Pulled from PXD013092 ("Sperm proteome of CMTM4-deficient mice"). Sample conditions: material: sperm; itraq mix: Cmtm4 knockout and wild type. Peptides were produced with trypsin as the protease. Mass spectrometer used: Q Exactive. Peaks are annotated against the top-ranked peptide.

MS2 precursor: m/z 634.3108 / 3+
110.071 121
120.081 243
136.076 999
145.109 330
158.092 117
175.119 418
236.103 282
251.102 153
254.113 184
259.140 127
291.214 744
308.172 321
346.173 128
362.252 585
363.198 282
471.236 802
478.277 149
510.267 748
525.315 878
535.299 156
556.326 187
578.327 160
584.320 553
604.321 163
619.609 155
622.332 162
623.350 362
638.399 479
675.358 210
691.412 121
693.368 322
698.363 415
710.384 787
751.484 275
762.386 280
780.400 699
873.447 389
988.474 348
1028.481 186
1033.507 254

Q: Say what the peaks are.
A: 175.119 y1+, 363.198 y3+, 510.267 y4+, 623.350 y5+, 710.384 y6+, 873.447 y7+, 988.474 y8+, 308.172 b1+, 471.236 b2+, 584.320 b3+, 698.363 b4+, 1028.481 b7+, 158.092 y1-NH3+, 259.140 y2-NH3+, 346.173 y3-NH3+, 556.326 a3+, 251.102 internal-YS, 120.081 imm F, 136.076 imm Y, 145.109 tag ion

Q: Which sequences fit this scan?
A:
#1 [+144.1021]-YYINSQDYSIFSTR	0.99

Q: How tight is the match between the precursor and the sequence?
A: We calculate m/z 634.3114, so the error is -1.0 ppm.

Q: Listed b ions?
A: b1, b2, b3, b4 and b7.

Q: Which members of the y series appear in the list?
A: y1, y3, y4, y5, y6, y7 and y8.

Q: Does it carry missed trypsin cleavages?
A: No missed cleavages.